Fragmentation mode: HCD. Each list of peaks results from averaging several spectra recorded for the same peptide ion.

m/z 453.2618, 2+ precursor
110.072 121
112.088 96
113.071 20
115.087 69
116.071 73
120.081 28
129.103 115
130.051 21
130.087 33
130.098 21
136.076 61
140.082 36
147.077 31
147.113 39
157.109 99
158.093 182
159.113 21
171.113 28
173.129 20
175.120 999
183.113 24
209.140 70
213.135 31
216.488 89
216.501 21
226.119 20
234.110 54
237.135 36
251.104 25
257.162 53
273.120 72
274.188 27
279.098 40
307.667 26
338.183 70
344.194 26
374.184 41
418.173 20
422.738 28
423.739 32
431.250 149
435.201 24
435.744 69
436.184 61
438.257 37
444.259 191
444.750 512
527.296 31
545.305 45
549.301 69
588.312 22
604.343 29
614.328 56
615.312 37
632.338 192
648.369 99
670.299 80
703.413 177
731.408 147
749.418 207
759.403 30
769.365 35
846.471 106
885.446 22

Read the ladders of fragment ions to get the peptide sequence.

With a charge of 2+, the precursor at m/z 453.2618 amounts to 904.509 Da as a neutral molecule.

Start at 19.018 (water plus a proton) and follow the y series from the C-terminus:
y1 175.120: +156.102 = R
y2 274.188: +99.068 = V
y? 549.301: +275.113 = perhaps F + Q, or K + M(+15.99), or M(+15.99) + Q (order unknown)
y? 648.369: +99.068 = V
y? 749.418: +101.049 = T
From the end of the y ladder to the whole peptide (MH+): 156.10 = R

In the b series, reading runs from the N-terminus and begins at a proton (1.007):
b? 444.259: +443.252 = a stretch that the mass alone does not identify
b? 545.305: +101.046 = T
b? 632.338: +87.033 = S
b? 731.408: +99.070 = V
Final b -> MH+ less water: 156.10 = R

Given the precursor mass, the b ion at 444.259 and the y ion at 549.301 break bonds that are 87.04 apart: S

The peptide RTVSTSVR is the match, with a theoretical mass of 904.509 Da.

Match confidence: confident
Interpreted peaks:
y1 175.12
parent-NH3^2+ 444.75
y7 749.42
b6 632.34
b4 444.26
y1-NH3 158.09
a7 703.41
b7 731.41
y1-H2O 157.11
y6 648.37
imm(R-NH3) 112.09
y5 549.30
b6-H2O 614.33
y2-NH3 257.16
b5 545.31
b6-NH3 615.31
b5-H2O 527.30
a6 604.34
y2 274.19
b6-H2O^2+ 307.67
y3-NH3 344.19